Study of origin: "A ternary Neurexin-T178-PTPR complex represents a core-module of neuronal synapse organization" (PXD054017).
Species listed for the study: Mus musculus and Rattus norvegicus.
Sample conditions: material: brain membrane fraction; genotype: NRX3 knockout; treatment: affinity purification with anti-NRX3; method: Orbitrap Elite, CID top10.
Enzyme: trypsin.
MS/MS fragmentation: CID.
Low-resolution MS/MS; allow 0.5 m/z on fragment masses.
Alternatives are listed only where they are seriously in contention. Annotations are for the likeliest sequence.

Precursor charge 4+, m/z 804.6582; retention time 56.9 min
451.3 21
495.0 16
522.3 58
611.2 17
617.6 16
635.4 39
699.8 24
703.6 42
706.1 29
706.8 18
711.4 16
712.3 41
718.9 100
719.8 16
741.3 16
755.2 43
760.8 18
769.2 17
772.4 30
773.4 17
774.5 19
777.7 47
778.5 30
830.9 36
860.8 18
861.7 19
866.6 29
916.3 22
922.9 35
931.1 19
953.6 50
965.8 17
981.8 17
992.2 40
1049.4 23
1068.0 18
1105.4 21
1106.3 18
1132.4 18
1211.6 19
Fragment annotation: y3+ 451.3 | y4+ 522.3 | b16+++ 611.2 | b11++ 617.6 | y5+ 635.4 | y18+++ 699.8 | b19+++ 712.3 | b20+++ 755.2 | b7-H2O+ 774.5 | y7+ 866.6 | b16++ 916.3 | b25+++ 922.9 | y8+ 953.6 | b17++ 981.8 | y17++ 992.2 | y18++ 1049.4 | b19++ 1068.0 | b20++ 1132.4 | b22++ 1211.6
Peptide matches:
1. NS(fo)KPVHTTILNPHIHLMGDESAC(cam)IAYIR, 15%
2. NSKPVHT(fo)TILNPHIHLMGDESAC(cam)IAYIR, 10%
3. NSKPVHTT(fo)ILNPHIHLMGDESAC(cam)IAYIR, 10%
4. (fo)-NSKPVHTTILNPHIHLMGDESAC(cam)IAYIR, 5%
The site of the modification is ambiguous.